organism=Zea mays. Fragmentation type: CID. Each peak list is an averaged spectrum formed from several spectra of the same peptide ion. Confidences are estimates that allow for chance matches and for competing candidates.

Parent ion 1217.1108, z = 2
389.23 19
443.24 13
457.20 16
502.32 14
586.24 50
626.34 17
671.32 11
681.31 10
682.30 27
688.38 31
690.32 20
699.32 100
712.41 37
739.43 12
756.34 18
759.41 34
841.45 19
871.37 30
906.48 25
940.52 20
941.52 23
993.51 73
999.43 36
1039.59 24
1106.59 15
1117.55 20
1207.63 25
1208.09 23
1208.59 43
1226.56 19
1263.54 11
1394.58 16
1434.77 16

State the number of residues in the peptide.
The peptide is 23 residues long.

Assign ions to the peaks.
389.23	y3 +LEK
502.32	y4 +L
688.38	y6 +GE
759.41	y7 +A
906.48	y8 +F
993.51	y9 +S
1106.59	y10 +I
1207.63	y11 +T
1434.77	y13 +NL
1117.55	y21++
457.20	b4
586.24	b5 +E
699.32	b6 +I
756.34	b7 +G
871.37	b8 +D
999.43	b10 +GA
1226.56	b12 +NL
681.31	b6-H2O
682.30	b6-NH3
671.32	a6
1208.09	p-H2O++
1208.59	p-NH3++

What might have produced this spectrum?
1. AQQEEIGDGANLTISFAGELLEK (confidence 99%)

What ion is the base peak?
The ion b6 accounts for m/z 699.32: the first 6 residues (AQQEEI), charge 1+.

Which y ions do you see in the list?
y3, y4, y6, y7, y8, y9, y10, y11, y13 and y21.

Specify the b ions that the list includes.
b4, b5, b6, b7, b8, b10 and b12.